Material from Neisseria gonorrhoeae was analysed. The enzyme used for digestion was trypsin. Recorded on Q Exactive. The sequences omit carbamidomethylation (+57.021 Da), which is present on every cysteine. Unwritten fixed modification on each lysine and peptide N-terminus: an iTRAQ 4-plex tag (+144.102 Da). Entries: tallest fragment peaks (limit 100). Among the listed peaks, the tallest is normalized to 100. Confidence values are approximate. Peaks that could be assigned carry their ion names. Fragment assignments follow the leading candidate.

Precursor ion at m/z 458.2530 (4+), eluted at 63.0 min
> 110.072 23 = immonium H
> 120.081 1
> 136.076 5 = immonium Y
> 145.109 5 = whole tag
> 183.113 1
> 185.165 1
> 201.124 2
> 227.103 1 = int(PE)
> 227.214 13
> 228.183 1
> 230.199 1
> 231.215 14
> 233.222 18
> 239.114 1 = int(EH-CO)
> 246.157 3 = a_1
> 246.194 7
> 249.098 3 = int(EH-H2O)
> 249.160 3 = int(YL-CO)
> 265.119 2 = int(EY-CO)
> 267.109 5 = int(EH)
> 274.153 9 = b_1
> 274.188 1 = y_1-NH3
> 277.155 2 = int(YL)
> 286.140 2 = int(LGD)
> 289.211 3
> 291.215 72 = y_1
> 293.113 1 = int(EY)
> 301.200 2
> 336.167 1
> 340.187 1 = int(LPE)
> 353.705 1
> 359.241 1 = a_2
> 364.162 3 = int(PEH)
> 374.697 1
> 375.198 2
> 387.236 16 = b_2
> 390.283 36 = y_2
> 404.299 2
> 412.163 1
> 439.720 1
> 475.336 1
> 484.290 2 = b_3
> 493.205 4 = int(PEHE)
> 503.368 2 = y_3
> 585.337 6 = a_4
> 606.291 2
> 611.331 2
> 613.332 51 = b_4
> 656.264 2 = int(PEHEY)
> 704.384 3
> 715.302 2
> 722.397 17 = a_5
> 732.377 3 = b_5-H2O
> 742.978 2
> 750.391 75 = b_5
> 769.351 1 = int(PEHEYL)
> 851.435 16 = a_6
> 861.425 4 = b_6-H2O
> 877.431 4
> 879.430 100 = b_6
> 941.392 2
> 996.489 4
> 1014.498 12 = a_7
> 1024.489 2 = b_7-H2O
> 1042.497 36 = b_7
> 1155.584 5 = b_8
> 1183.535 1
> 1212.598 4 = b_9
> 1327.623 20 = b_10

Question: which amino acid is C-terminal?
K (lysine).

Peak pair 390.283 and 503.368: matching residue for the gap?
Gap 113.085: leucine or isoleucine (L/I), residue mass 113.084.

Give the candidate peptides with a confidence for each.
ELPEHEYLGDLVK (prob. 99%)

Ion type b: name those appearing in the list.
b1, b2, b3, b4, b5, b6, b7, b8, b9 and b10.

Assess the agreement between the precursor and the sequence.
The mass error is +0.8 ppm, as the calculated m/z is 458.2526.